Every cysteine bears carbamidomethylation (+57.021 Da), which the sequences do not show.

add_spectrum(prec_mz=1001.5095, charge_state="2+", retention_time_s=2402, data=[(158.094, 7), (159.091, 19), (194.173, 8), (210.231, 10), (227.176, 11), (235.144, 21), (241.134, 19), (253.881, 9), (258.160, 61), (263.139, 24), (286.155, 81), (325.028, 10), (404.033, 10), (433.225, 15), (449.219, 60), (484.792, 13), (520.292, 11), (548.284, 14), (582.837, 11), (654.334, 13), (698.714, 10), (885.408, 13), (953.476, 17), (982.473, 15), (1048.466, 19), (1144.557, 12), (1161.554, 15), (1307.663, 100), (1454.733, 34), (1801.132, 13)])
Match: WVYVFPEKDQWTYIK (very likely, 90%)
Modified residues: none; Molecular formula: C100H136N20O24; Mass error: +0.4 ppm; Share of listed intensity explained: 67%; Bonds covered: 5 of 14; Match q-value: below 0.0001; Precursor neutral mass: 2001.004 Da
Annotation: 159.09 [imm W], 235.14 [internal VY-CO], 258.16 [a2], 263.14 [internal VY], 286.16 [b2], 449.22 [b3], 520.29 [a4], 548.28 [b4], 654.33 [y10²⁺], 953.48 [y7], 1307.66 [y10], 1454.73 [y11]

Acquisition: The sample under study is from Flavobacterium johnsoniae UW101. Experimental condition: strain: UW101; extract: SDS-PAGE gel bands, trypsin digest. enzyme=trypsin. MS/MS acquired on Orbitrap Fusion Lumos.